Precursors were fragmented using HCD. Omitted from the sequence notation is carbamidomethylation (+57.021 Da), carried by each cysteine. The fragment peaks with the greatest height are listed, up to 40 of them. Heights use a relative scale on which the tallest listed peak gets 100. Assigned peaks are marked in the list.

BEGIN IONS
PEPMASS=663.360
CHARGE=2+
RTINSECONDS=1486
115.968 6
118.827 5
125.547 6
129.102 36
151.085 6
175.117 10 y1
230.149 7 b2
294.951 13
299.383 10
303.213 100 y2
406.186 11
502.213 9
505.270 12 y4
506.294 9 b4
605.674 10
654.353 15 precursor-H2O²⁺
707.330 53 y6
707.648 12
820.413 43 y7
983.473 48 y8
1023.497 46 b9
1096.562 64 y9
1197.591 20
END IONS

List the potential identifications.
KTLYISDSDKR [high, 90%]

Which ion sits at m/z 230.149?
m/z 230.149: b2, the first 2 residues (KT), charge 1+.

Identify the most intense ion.
Assignment for m/z 303.213: y2, i.e. the last 2 residues (KR), charge 1+.